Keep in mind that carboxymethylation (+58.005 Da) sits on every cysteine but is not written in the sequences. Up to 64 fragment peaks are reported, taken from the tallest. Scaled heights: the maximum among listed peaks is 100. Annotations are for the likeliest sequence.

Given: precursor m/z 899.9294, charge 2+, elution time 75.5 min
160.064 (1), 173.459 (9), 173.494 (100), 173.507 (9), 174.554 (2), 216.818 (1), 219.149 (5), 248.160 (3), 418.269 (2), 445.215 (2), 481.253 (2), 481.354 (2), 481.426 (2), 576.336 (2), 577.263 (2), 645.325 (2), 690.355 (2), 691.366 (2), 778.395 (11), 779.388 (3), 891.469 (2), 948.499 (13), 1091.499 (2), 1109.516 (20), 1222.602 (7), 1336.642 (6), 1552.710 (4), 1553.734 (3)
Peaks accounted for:
1109.516  y11
948.499  y10
778.395  y8
1222.602  y12
1336.642  y13
219.149  a2
1552.710  y15
248.160  y2
418.269  y4
576.336  y6
891.469  y9
691.366  y7
577.263  b5
1091.499  y11-H2O
690.355  b6
445.215  b4-H2O
Possible identities:
* VFSENLCGLSDSAAVTK (prob. 99%)
Modified residues: only the fixed ones; Elemental formula: C76H123N19O29S; Calculated monoisotopic mass: 1797.8455 Da; Precursor error: -0.7 ppm; Intensity explained: 38%; Bond coverage: 11 of 16; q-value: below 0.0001; Order taken from the database: V1-F2, S3-E4, S12-A13, A14-V15, T16-K17

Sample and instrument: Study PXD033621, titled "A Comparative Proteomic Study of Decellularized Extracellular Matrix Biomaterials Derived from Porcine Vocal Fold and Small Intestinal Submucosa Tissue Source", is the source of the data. Species of origin: Sus scrofa. Experimental condition: material: vocal fold; treatment: native (not decellularized). Digestion enzyme: trypsin. Instrument: Orbitrap Fusion.